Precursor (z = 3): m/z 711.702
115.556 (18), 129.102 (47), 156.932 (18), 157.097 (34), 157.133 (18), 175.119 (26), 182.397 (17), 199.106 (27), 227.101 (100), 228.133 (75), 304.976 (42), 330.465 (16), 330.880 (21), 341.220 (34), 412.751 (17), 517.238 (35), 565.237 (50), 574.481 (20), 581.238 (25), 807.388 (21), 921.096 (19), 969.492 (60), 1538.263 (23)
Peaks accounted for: 175.119 = y1 | 581.238 = y5 | 807.388 = y7 | 157.097 = b2 | 228.133 = b3 | 341.220 = b4 | 517.238 = y5-CH4SO | 969.492 = b10-H2O | 129.102 = a2 | 199.106 = int. PE-CO | 227.101 = int. PE
First choice: GVAIIMVSSELPEILGM[Oxidation]SDR, 45%; GVAIIM[Oxidation]VSSELPEILGMSDR, 45%
Too few site-determining ions to place the modification firmly.
Protein match: Ribose import ATP-binding protein RbsA (rbsA, P36947)
Species: Bacillus subtilis
Measured neutral mass: 2132.084 Da

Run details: This sample is of Bacillus subtilis subsp. subtilis str. 168 origin. Sample conditions: strain: 168. The peptides come from proteins digested with trypsin. These spectra were measured on Q Exactive.